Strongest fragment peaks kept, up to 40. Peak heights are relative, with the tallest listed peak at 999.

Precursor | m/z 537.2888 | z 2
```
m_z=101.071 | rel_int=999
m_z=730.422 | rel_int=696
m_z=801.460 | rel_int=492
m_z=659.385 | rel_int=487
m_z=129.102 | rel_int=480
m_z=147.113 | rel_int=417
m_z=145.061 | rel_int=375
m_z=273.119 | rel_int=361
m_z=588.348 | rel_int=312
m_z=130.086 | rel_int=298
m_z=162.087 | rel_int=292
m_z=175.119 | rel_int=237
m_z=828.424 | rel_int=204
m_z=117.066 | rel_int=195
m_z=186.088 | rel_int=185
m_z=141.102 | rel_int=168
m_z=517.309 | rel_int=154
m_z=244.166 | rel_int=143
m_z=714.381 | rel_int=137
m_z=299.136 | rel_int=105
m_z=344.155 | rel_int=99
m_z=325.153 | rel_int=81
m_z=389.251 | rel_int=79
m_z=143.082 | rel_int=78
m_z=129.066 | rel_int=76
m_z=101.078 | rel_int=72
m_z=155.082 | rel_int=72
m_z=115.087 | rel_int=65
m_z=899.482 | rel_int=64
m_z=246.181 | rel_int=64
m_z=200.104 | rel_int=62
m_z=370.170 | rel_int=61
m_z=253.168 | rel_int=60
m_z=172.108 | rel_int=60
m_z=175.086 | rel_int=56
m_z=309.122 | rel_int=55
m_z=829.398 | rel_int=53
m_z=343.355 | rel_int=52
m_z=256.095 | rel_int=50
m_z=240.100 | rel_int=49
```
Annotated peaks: 175.119 -> y1 +R; 389.251 -> y3 +TL; 517.309 -> y4 +Q; 588.348 -> y5 +A; 659.385 -> y6 +A; 730.422 -> y7 +A; 801.460 -> y8 +A; 145.061 -> b2 +SG; 273.119 -> b3 +Q; 344.155 -> b4 +A; 256.095 -> b3-NH3; 117.066 -> a2; 115.087 -> internal-AA-CO; 143.082 -> internal-AA; 172.108 -> internal-QA-CO; 186.088 -> internal-GQ; 200.104 -> internal-QA; 101.071 -> immonium Q
Match: SGQAAAAQTLR, probability 0.99
PTMs: none
Elemental formula: C43H76N16O16
Calculated mass: 1072.5625 Da
Precursor mass error: +0.5 ppm
Backbone bonds with an ion: 8 of 10
Measured neutral mass: 1072.563 Da

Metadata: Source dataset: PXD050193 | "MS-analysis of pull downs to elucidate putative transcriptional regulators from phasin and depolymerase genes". Sample organism: Cupriavidus necator H16. Sample conditions: strain: Re2058/pCB113 (derived from H16); material: promoter pull-down eluate from crude protein extract; medium: mineral salts medium with canola oil and urea; treatment: promoter DNA pull-down. The enzyme used for digestion was trypsin. Instrument of acquisition: Q Exactive HF. Processing: isotope clusters collapsed and converted to charge 1; other peaks left as measured.